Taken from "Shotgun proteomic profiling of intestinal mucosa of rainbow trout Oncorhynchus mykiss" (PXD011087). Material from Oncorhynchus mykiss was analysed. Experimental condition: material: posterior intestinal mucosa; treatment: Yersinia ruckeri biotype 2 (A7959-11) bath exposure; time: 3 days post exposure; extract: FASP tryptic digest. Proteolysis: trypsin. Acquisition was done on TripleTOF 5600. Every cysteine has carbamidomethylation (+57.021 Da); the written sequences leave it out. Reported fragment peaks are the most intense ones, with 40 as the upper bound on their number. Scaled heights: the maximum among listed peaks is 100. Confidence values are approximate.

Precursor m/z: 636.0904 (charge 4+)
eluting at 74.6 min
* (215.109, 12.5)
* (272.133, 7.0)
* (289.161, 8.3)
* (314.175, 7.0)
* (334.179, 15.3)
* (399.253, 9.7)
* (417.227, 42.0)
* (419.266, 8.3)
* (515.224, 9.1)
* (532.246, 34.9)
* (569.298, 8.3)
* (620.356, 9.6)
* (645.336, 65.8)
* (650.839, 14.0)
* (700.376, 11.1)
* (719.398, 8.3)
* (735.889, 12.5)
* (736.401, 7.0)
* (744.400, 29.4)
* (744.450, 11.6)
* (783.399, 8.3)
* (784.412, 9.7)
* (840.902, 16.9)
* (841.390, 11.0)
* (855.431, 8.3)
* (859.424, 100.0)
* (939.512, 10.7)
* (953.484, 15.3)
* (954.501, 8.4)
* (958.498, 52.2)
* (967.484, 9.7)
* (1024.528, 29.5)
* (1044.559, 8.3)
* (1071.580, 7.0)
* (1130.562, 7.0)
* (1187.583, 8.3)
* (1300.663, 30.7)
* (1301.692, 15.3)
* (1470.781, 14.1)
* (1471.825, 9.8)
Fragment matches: 859.42 is y7 | 645.34 is y5 | 958.50 is y8 | 417.23 is y3 | 532.25 is y4 | 1300.66 is b13 | 744.40 is y6 | 334.18 is b3 | 1470.78 is b15 | 650.84 is b13(2+) | 735.89 is b15(2+) | 700.38 is b14(2+) | 515.22 is y4-17 | 954.50 is b9-18 | 1187.58 is b12 | 289.16 is y2 | 272.13 is y2-17 | 1071.58 is y9
Best hit: VAYISFGPHAGSLVAIVDVIDQNR 99%
Modified residues: none; Error: -2.4 ppm; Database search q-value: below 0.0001; Order taken from the database: V1-Y3, I4-S12, N23-R24